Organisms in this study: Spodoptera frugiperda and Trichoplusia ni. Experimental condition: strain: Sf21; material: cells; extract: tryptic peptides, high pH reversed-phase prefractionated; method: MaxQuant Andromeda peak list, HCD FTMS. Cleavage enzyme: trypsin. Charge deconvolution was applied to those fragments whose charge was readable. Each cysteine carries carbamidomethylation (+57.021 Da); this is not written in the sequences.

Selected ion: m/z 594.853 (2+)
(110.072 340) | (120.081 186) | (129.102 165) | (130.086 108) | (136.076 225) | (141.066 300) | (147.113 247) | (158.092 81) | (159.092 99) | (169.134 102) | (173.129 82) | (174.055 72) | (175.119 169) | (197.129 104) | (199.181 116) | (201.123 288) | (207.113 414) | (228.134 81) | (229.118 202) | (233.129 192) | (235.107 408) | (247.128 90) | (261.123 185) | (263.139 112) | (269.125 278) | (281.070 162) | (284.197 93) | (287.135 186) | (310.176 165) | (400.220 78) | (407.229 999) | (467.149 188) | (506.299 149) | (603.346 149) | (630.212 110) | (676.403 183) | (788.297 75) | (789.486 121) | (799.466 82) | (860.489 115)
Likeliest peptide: GTQLLGIVPYK
Match probability: 0.99
Mods: none
Molecular formula: C56H93N13O15
Intensity explained: 52%
Cleavages seen: 7 of 10
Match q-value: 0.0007
Protein match: Polynucleotide 5'-hydroxyl-kinase NOL9 (LOC118265754, A0A9R0CZG6)
Precursor neutral mass: 1187.691 Da
Residues the ladder does not order: G1-Q3, G6-I7
Peak annotations:
* 147.11 = y1
* 310.18 = y2
* 407.23 = y3
* 506.30 = y4
* 676.40 = y6
* 789.49 = y7
* 287.14 = b3
* 400.22 = b4
* 129.10 = y1-H2O
* 130.09 = y1-NH3
* 141.07 = b2-H2O
* 269.13 = b3-H2O
* 169.13 = VP-CO internal
* 197.13 = VP internal
* 233.13 = PY-CO internal
* 261.12 = PY internal
* 284.20 = LLG internal
* 136.08 = Y immonium